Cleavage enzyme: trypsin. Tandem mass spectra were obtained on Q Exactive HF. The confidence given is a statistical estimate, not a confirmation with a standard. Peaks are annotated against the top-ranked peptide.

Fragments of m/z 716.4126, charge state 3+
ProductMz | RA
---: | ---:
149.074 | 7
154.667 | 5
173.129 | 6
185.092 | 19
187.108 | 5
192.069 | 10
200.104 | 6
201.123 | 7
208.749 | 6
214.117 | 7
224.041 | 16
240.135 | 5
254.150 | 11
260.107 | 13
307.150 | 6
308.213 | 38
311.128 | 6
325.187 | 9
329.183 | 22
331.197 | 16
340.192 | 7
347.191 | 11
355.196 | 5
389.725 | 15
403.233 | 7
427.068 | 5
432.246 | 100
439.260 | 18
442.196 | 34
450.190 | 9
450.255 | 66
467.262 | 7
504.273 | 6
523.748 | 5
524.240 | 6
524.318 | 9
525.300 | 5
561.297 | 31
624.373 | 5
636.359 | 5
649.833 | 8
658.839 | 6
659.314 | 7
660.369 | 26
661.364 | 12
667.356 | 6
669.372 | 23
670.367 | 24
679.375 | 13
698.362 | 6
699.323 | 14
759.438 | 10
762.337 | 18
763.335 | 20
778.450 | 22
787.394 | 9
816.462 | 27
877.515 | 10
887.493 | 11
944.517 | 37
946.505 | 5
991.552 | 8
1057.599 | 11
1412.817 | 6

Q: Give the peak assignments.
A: y2-NH3+ = 201.123 | b3+ = 214.117 | int(APA) = 240.135 | int(GVP) = 254.150 | int(PGVA) = 325.187 | int(PASV) = 355.196 | y4+ = 403.233 | b6+ = 467.262 | y5+ = 504.273 | y6+ = 561.297 | y7+ = 660.369 | y8+ = 759.438 | y9+ = 816.462 | y10+ = 887.493 | y11+ = 944.517 | b12+ = 991.552 | y12+ = 1057.599

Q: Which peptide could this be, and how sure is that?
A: GGVPGVAPASVVVLGAGVVGTNAAK (high, 99%)

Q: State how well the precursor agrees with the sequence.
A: The theoretical value, m/z 716.4109, yields a relative error of +2.3 ppm.